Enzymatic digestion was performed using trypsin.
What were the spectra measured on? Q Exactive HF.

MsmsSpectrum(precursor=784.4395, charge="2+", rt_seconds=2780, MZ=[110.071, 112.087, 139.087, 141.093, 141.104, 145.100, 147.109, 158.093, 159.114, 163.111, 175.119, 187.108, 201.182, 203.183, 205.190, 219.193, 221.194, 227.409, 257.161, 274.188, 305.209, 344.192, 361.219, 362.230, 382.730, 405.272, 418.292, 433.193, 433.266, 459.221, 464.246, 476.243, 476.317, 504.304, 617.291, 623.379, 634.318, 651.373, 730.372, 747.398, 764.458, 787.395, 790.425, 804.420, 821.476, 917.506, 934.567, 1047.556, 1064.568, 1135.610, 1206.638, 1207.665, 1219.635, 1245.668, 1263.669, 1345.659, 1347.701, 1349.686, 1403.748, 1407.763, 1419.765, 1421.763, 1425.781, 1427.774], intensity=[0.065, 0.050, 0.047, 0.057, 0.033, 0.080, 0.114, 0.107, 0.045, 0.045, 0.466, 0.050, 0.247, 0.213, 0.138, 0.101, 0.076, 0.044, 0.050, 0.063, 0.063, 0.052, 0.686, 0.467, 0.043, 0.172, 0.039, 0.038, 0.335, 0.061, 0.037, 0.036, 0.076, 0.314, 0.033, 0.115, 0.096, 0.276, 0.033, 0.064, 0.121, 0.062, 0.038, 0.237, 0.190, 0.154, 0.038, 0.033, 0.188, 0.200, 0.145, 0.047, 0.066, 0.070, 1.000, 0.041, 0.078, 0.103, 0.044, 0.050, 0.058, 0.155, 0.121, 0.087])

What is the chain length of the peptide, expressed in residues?
The peptide is 13 residues long.

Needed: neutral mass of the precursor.
(m/z − 1.00728) × 2 = 1566.864 Da.

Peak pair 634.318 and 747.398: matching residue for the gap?
A gap of 113.080 fits leucine or isoleucine (L/I), residue mass 113.084.

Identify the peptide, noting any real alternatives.
(itraq8)-GAAFLGLGTDSVR - almost certain, 99%

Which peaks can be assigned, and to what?
immonium R-NH3 = 112.09 | y1-NH3 = 158.09 | int SV-CO = 159.11 | y1 = 175.12 | int SV = 187.11 | y2-NH3 = 257.16 | y2 = 274.19 | tag ion = 305.21 | y3-NH3 = 344.19 | y3 = 361.22 | b1 = 362.23 | a2 = 405.27 | b2 = 433.27 | y4-NH3 = 459.22 | y4 = 476.24 | a3 = 476.32 | b3 = 504.30 | y6-NH3 = 617.29 | a4 = 623.38 | y6 = 634.32 | b4 = 651.37 | y7-NH3 = 730.37 | y7 = 747.40 | b5 = 764.46 | y8-NH3 = 787.40 | y8 = 804.42 | b6 = 821.48 | y9 = 917.51 | b7 = 934.57 | y10-NH3 = 1047.56 | y10 = 1064.57 | y11 = 1135.61 | y12 = 1206.64 | b10 = 1207.67

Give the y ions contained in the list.
y1, y2, y3, y4, y6, y7, y8, y9, y10, y11 and y12.